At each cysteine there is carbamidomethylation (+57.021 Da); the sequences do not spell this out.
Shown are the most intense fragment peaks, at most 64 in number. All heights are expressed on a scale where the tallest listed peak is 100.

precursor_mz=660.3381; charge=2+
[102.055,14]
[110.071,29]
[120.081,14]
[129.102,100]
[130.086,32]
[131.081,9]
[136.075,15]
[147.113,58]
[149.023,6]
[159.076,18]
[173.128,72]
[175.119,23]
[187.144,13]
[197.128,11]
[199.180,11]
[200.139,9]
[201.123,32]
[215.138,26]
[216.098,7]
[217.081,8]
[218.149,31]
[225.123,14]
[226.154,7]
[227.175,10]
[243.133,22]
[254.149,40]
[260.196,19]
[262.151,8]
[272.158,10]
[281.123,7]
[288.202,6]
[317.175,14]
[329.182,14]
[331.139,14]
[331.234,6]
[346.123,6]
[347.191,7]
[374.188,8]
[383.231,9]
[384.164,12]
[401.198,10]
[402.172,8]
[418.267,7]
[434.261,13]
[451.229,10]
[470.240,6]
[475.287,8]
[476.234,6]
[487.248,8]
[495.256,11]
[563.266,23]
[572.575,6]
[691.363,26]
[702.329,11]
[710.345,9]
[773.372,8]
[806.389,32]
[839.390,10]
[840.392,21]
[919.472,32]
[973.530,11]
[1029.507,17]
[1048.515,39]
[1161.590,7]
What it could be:
1. GTIELDKSEEAK - 99%
Modified residues: none | Formula: C55H94N14O23 | Mass error: +0.0 ppm | Share of listed intensity explained: 52% | Measured neutral mass: 1318.662 Da | Residues whose order the peaks leave open: G1-T2
Annotated peaks: 147.113 [y1] | 218.149 [y2] | 347.191 [y3] | 476.234 [y4] | 563.266 [y5] | 691.363 [y6] | 806.389 [y7] | 919.472 [y8] | 1048.515 [y9] | 1161.590 [y10] | 159.076 [b2] | 272.158 [b3] | 401.198 [b4] | 487.248 [b9++] | 129.102 [y1-H2O] | 130.086 [y1-NH3] | 200.139 [y2-H2O] | 201.123 [y2-NH3] | 329.182 [y3-H2O] | 451.229 [y8-H2O++] | 254.149 [b3-H2O] | 131.081 [a2] | 346.123 [internal SEE] | 102.055 [imm E]

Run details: The sample material stems from Schistosoma mansoni. Recorded for this sample: material: male posterior third (back end); time: adult, 45 days after mouse infection; sex: male. Digestion protease: trypsin.